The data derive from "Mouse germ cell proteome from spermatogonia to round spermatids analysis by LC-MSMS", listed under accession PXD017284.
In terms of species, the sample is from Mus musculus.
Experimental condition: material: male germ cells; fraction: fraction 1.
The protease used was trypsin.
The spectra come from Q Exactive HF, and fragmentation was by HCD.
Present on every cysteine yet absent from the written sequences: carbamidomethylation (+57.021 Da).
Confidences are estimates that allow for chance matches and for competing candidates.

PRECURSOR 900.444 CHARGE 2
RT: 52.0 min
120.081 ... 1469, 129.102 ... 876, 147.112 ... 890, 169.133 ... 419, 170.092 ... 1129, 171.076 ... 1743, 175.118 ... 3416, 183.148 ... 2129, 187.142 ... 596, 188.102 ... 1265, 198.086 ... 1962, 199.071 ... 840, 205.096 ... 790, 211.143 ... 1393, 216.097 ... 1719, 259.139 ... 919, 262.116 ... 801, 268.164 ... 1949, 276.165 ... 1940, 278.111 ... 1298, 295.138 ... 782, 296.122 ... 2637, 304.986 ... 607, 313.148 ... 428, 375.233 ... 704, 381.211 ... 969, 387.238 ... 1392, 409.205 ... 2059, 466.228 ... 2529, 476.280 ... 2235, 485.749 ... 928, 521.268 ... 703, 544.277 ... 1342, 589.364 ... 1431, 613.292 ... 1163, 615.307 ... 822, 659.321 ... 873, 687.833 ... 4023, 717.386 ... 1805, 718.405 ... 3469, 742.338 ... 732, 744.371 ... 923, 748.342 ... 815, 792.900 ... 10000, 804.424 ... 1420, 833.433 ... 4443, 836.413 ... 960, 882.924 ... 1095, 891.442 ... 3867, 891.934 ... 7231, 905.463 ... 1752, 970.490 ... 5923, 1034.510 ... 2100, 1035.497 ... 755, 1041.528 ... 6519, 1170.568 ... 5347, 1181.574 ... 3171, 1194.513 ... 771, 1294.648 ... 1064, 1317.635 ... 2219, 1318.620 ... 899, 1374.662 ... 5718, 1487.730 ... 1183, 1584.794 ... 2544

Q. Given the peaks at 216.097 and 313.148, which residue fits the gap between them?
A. The spacing of 97.051 matches proline (P), whose residue mass is 97.053.

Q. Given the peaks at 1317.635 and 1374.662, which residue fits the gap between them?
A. That is a gap of 57.027, so it matches glycine (G) (residue mass 57.021).

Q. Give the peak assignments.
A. 175.118 = y1 +R, 276.165 = y2 +T, 375.233 = y3 +V, 476.280 = y4 +T, 589.364 = y5 +I, 718.405 = y6 +E, 833.433 = y7 +D, 970.490 = y8 +H, 485.749 = y8++, 1041.528 = y9 +A, 521.268 = y9++, 1170.568 = y10 +E, 1317.635 = y11 +F, 659.321 = y11++, 1374.662 = y12 +G, 687.833 = y12++, 1487.730 = y13 +L, 744.371 = y13++, 1584.794 = y14 +P, 792.900 = y14++, 836.413 = y15++ +S, 216.097 = b2 +QS, 313.148 = b3 +P, 259.139 = y2-NH3, 198.086 = b2-H2O, 199.071 = b2-NH3, 295.138 = b3-H2O, 296.122 = b3-NH3, 409.205 = b4-NH3, 466.228 = b5-NH3, 613.292 = b6-NH3, 742.338 = b7-NH3, 188.102 = a2, 891.442 = parent-H2O++, 891.934 = parent-NH3++, 183.148 = int. PL-CO, 205.096 = int. GF, 211.143 = int. PL, 268.164 = int. PLG, 544.277 = int. PLGFE, 615.307 = int. PLGFEA, 120.081 = imm. F

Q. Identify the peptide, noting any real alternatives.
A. QSPLGFEAHDEITVTR
Confidence: near certain, 99%
Probably mixed in: SDSDTLFETSPSSVATR (2+, m/z 900.41): 717.386 = y7, 905.463 = y9, 1034.510 = y10, 1181.574 = y11, 1294.648 = y12